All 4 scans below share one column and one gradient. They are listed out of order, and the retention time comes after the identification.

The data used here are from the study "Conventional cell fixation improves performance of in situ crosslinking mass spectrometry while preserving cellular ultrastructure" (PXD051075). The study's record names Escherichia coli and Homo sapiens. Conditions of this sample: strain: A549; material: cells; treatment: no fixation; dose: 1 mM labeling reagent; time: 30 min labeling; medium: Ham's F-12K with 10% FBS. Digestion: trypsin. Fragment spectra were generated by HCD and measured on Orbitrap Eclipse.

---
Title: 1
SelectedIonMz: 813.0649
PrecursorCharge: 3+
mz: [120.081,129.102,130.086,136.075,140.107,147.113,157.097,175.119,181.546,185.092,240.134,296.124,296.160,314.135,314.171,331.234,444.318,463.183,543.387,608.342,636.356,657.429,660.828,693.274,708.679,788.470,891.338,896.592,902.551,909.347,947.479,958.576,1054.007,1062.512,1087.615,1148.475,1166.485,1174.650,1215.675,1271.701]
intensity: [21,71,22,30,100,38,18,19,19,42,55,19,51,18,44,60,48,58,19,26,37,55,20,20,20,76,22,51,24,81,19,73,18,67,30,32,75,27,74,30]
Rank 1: EKPSYDTETDPSEGLMNVLK(prop)K (highly likely)
Peak assignments:
* 129.102 = y1-H2O
* 130.086 = y1-NH3
* 136.075 = imm Y
* 147.113 = y1
* 157.097 = int(PS-CO)
* 185.092 = int(PS)
* 240.134 = b2-H2O
* 296.124 = int(TDP-H2O)
* 314.135 = int(TDP)
* 331.234 = y2
* 444.318 = y3
* 463.183 = int(PSYD)
* 543.387 = y4
* 636.356 = y11^2+
* 657.429 = y5
* 693.274 = int(PSYDTE)
* 788.470 = y6
* 958.576 = y8
* 1087.615 = y9
* 1148.475 = b10-H2O
* 1166.485 = b10
* 1174.650 = y10
* 1271.701 = y11
Elution time: 125.2 minutes

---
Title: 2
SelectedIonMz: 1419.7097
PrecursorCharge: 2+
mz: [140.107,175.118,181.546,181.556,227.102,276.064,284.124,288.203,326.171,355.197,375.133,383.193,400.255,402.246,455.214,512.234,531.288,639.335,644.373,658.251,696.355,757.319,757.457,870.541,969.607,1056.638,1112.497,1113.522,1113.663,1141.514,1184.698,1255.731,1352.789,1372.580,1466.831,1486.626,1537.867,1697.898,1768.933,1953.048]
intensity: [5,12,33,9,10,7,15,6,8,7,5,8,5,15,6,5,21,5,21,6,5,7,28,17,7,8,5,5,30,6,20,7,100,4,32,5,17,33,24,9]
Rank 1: DC(cam)VGPEVEK(prop)AC(cam)ANPAAGSVILLENLR (highly likely)
Peak assignments:
* 175.118 = y1
* 227.102 = int(PE)
* 276.064 = b2
* 284.124 = int(GPE)
* 288.203 = y2
* 326.171 = int(PEV)
* 375.133 = b3
* 383.193 = int(VGPE)
* 402.246 = y3
* 455.214 = int(PEVE)
* 531.288 = y4
* 639.335 = int(PEVEK(prop))
* 644.373 = y5
* 658.251 = b6
* 757.319 = b7
* 757.457 = y6
* 870.541 = y7
* 969.607 = y8
* 1056.638 = y9
* 1113.522 = a10
* 1113.663 = y10
* 1141.514 = b10
* 1184.698 = y11
* 1255.731 = y12
* 1352.789 = y13
* 1372.580 = b12
* 1466.831 = y14
* 1486.626 = b13
* 1537.867 = y15
* 1697.898 = y16
* 1768.933 = y17
* 1953.048 = y18
Elution time: 180.0 minutes

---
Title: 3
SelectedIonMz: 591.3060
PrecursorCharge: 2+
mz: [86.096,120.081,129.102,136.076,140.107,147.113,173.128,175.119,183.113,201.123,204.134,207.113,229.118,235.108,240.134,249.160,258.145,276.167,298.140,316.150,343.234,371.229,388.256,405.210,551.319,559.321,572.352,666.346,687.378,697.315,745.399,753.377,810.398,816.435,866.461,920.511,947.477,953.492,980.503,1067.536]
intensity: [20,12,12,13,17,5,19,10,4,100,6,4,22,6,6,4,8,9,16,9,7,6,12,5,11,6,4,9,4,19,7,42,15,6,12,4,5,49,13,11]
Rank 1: DISLSDYK(prop)GK (highly likely)
Peak assignments:
* 86.096 = imm L/I
* 129.102 = y1-H2O
* 136.076 = imm Y
* 147.113 = y1
* 201.123 = a2
* 204.134 = y2
* 229.118 = b2
* 298.140 = b3-H2O
* 316.150 = b3
* 371.229 = y3-NH3
* 388.256 = y3
* 405.210 = int(YK(prop)G)
* 551.319 = y4
* 666.346 = y5
* 753.377 = y6
* 866.461 = y7
* 953.492 = y8
Elution time: 97.0 minutes

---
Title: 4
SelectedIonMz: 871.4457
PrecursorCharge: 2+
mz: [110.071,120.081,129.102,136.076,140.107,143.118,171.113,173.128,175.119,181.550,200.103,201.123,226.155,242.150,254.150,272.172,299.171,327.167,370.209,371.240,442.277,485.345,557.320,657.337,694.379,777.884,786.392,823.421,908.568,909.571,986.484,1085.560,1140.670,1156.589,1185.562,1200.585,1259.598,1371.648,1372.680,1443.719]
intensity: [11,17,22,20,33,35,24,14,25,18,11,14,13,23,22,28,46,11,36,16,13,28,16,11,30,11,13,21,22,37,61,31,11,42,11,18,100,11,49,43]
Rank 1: AVQALCAVYEHWVPR (almost certain)
Peak assignments:
* 110.071 = imm H
* 136.076 = imm Y
* 143.118 = a2
* 171.113 = b2
* 175.119 = y1
* 200.103 = int(QA)
* 272.172 = y2
* 299.171 = b3
* 370.209 = b4
* 371.240 = y3
* 557.320 = y4
* 657.337 = b7
* 694.379 = y5
* 777.884 = y13-NH3^2+
* 786.392 = y13^2+
* 823.421 = y6
* 986.484 = y7
* 1085.560 = y8
* 1156.589 = y9
* 1185.562 = b11
* 1259.598 = y10
* 1371.648 = b12
* 1372.680 = y11
* 1443.719 = y12
Elution time: 127.4 minutes